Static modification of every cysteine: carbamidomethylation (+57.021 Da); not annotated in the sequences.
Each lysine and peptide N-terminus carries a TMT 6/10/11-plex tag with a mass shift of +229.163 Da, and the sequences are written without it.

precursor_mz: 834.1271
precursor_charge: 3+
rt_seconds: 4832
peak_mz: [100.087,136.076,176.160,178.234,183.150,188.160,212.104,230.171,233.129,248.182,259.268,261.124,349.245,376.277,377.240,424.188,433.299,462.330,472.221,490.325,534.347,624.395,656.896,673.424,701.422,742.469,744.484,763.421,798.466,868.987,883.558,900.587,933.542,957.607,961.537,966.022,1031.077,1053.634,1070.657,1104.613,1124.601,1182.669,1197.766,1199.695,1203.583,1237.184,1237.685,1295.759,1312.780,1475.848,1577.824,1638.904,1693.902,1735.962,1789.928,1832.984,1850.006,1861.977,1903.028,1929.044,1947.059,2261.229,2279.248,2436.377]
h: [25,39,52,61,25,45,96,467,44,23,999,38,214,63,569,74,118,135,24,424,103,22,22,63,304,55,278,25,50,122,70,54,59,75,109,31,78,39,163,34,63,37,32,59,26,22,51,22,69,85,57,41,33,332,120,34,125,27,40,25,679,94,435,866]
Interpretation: FLPNPYYIESM[Oxidation]RPLTGK
Match probability: 99%
Mods: oxidation on M11
Molecular formula: C111[13C]8H184N24[15N]2O30S
Precursor mass error: -0.3 ppm
Intensity explained: 57%
Bonds covered: 12 of 16
Species: Bacillus subtilis
Peak assignments: imm(Y) 136.076; tag ion 230.171; a1 349.245; y1 376.277; b1 377.240; internal-PYY 424.188; y2 433.299; a2 462.330; internal-PNPY 472.221; b2 490.325; y3 534.347; a4 673.424; b4 701.422; y5 744.484; b5 798.466; y6-17 883.558; y6 900.587; a6 933.542; b6 961.537; y8-64 1070.657; b7 1124.601; y9-64 1199.695; b8 1237.685; y10-64 1312.780; y11-64 1475.848; y12-64 1638.904; y13-64 1735.962; y14-64 1850.006; b14-64 1903.028; y15-64 1947.059

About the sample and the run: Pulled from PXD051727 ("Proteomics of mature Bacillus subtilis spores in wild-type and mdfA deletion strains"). The sample material stems from Bacillus subtilis PY79. Sample conditions: strain: PY79; material: mature spores; extract: high pH reversed-phase peptide fraction; fraction: 7. The protein sample was treated with trypsin for digestion. Source instrument: Orbitrap Fusion.